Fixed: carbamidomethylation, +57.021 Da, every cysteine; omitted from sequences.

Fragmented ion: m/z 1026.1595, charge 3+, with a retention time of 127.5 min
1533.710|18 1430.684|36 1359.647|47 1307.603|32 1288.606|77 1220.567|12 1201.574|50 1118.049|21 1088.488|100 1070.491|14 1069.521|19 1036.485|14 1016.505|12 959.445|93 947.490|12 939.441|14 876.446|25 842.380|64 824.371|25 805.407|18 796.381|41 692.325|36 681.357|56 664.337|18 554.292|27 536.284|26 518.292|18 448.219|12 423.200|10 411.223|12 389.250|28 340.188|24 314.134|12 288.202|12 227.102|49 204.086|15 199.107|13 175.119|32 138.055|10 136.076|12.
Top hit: AGGGPTLQCPPPSSPEIAASLEYDYETIR
Conf.: 0.99
Chemical formula: C134H206N34O47S | Mass error: +2.3 ppm | Intensity explained: 88% | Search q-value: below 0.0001 | From protein: Membrane-bound acylglycerophosphatidylinositol O-acyltransferase MBOAT7 (Mboat7, Q8CHK3)
Peaks accounted for: imm Y = 136.076 | y1+ = 175.119 | int. PT = 199.107 | int. PE = 227.102 | y2+ = 288.202 | int. SPE = 314.134 | int. PEI = 340.188 | y3+ = 389.250 | int. PEIA = 411.223 | b6-H2O+ = 423.200 | y4+ = 518.292 | b7-H2O+ = 536.284 | b7+ = 554.292 | b8-H2O+ = 664.337 | y5+ = 681.357 | y6+ = 796.381 | b9-H2O+ = 824.371 | b9+ = 842.380 | b10+ = 939.441 | y7+ = 959.445 | b11+ = 1036.485 | y19++ = 1069.521 | y8-H2O+ = 1070.491 | y8+ = 1088.488 | y20++ = 1118.049 | y9+ = 1201.574 | b13+ = 1220.567 | y10+ = 1288.606 | b14+ = 1307.603 | y11+ = 1359.647 | y12+ = 1430.684 | b16+ = 1533.710

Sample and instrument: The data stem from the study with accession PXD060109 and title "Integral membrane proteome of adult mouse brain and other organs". Taxonomy: Mus musculus. Sample details: genotype: wild type; material: kidney; extract: integral membrane fraction (carbonate-extracted); time: adult. The proteins underwent trypsin digestion.